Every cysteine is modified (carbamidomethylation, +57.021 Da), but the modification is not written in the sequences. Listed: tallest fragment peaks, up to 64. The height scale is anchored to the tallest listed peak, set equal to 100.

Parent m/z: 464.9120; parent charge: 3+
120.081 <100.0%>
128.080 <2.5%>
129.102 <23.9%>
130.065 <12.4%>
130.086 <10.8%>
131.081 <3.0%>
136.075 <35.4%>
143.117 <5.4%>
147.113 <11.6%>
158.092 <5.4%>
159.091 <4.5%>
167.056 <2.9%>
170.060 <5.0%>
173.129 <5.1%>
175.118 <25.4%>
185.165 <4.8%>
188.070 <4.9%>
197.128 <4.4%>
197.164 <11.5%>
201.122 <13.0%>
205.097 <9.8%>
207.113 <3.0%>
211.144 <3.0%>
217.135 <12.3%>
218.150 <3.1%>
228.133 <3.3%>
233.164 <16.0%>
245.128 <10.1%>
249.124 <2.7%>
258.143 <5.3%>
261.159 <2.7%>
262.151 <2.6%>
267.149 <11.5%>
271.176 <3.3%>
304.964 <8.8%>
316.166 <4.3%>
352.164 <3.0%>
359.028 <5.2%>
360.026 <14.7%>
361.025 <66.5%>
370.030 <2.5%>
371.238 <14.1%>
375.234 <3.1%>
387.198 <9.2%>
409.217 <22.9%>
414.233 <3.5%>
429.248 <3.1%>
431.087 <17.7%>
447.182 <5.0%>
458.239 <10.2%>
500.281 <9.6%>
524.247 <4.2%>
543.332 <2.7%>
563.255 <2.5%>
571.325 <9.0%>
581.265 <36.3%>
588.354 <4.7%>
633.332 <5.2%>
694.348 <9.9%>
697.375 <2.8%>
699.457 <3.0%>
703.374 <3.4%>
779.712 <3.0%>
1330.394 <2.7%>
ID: LPFAAAQIGN[+0.9840]SFR (99%)
Mods: deamidation on N10; Chemical formula: C64H97N17O18; Mass error: -4.0 ppm; Explained intensity: 38%; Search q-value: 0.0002; Residues the ladder does not order: L1-P2, F3-A4, S11-F12
Explained peaks: 120.081 (immonium F), 158.092 (y1-17), 175.118 (y1), 211.144 (b2), 316.166 (internal PFA), 387.198 (internal PFAA), 409.217 (y3), 429.248 (b4), 458.239 (internal PFAAA), 500.281 (b5), 524.247 (y4), 563.255 (y5-18), 571.325 (b6), 581.265 (y5), 694.348 (y6)

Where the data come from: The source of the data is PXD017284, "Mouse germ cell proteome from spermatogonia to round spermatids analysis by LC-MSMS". Derived from Mus musculus. Lysis in urea/thiourea/SDS buffer, DTT reduction, IAM alkylation, trypsin digestion; high-pH reversed-phase fractionation into five fractions; Ultimate 3000 nanoLC with Q Exactive HF data-dependent MS/MS. Sample details: material: male germ cells; fraction: fraction 4. Digestion was done with trypsin. Instrument and fragmentation method: Q Exactive HF, HCD.